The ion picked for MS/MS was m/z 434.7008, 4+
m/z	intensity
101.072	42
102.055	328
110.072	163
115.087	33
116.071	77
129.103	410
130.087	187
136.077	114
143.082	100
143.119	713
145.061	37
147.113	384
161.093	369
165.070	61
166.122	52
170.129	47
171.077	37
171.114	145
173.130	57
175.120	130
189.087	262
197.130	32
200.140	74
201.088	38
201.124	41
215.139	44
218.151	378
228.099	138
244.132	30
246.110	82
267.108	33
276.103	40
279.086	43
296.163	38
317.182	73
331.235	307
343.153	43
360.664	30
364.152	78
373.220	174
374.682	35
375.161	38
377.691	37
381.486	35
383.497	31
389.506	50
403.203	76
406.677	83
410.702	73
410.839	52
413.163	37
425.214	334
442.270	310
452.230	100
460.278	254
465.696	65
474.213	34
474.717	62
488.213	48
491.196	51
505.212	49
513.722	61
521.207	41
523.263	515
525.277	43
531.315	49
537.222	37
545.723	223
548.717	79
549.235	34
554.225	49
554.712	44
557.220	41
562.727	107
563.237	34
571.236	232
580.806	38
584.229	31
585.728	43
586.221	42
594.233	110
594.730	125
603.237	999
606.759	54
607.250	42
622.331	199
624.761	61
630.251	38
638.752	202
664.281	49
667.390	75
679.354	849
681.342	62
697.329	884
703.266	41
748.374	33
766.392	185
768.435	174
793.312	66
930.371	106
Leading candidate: M[Oxidation]QHERNYDDAELAK
Certainty: near certain, 99%
Modifications: oxidation on M1 | Elemental formula: C71H110N22O27S | Calculated mass: 1734.7631 Da | Mass error: +6.3 ppm | Share of listed intensity explained: 38% | Cleavages seen: 10 of 13 | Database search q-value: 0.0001 | Stretches of unproven order: M1-Q2, E4-N6
Fragment assignments:
ion	m/z
imm Q	101.072
imm E	102.055
imm H	110.072
y1-H2O	129.103
y1-NH3	130.087
imm Y	136.077
y1	147.113
y3^2	166.122
y2-H2O	200.140
y2-NH3	201.124
y2	218.151
b2	276.103
y3	331.235
b8^3	364.152
b6^2	406.677
b3	413.163
y4-H2O	442.270
y4	460.278
b7^2	488.213
y5	531.315
b8^2	545.723
b9-H2O^2	594.233
b9-NH3^2	594.730
b9^2	603.237
b10-NH3^2	630.251
b10^2	638.752

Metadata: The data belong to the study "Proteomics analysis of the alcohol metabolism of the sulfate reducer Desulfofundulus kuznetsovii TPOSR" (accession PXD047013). Taxonomy: Desulfofundulus sp. TPOSR. Protease: trypsin. Instrument: Orbitrap Exploris 480, HCD.